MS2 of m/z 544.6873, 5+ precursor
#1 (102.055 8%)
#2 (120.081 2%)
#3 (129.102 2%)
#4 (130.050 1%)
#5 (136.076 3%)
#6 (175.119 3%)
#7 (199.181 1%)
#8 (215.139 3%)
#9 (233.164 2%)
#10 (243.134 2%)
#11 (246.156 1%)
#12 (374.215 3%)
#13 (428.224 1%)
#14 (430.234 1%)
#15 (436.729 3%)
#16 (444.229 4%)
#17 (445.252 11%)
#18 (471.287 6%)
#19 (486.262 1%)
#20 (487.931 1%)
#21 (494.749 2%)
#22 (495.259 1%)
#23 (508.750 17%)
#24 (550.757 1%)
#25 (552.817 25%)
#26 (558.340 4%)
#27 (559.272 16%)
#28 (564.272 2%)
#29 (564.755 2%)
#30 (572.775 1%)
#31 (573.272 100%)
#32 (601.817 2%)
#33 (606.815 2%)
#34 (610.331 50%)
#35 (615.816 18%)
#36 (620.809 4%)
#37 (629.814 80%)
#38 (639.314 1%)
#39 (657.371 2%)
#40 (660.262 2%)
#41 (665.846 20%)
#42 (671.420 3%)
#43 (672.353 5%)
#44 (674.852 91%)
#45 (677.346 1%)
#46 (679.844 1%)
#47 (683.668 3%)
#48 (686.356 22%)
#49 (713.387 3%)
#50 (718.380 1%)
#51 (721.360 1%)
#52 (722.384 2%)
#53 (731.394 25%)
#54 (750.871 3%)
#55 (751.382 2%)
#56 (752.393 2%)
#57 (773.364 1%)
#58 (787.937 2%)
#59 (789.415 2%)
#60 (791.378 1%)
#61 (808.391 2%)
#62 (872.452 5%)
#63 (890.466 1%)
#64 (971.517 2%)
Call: RVNERTMEELLEDYNRLIAQAR (confidence 99%)
Modified residues: none; Monoisotopic mass: 2718.3871 Da; Precursor mass error: +4.8 ppm; Cleavages seen: 14 of 21; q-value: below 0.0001; From protein: Dihydrolipoamide acetyltransferase component of pyruvate dehydrogenase complex (Amuc_0885, B2UQI3); Protein positions: 307-328; Observed mass: 2718.400 Da; Residues whose order the peaks leave open: R1-M7, N15-R16
Peak annotations: 102.055 is immonium E, 120.081 is b2-NH3 2+, 136.076 is immonium Y, 175.119 is y1, 215.139 is int. EL-CO, 243.134 is int. EL, 246.156 is y2, 374.215 is y3, 428.224 is y4-NH3, 444.229 is b7 2+, 445.252 is y4, 471.287 is y8 2+, 487.931 is y12 3+, 508.750 is b8 2+, 552.817 is y9 2+, 558.340 is y5, 564.272 is b9-H2O 2+, 564.755 is b9-NH3 2+, 573.272 is b9 2+, 601.817 is y10-NH3 2+, 610.331 is y10 2+, 620.809 is b10-H2O 2+, 629.814 is b10 2+, 665.846 is y11-H2O 2+, 671.420 is y6, 674.852 is y11 2+, 677.346 is b11-H2O 2+, 683.668 is b16 3+, 686.356 is b11 2+, 721.360 is b17 3+, 722.384 is y12-H2O 2+, 731.394 is y12 2+, 750.871 is b12 2+, 787.937 is y13 2+, 808.391 is b13 2+

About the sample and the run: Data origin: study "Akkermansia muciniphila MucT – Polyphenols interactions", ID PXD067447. The sample under study is from Akkermansia muciniphila ATCC BAA-835. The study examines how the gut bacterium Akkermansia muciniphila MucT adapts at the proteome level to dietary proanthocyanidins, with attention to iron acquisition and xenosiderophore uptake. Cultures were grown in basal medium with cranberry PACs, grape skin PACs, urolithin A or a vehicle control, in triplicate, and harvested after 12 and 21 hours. The proteins underwent trypsin digestion. Acquisition: HCD on Orbitrap Exploris 480.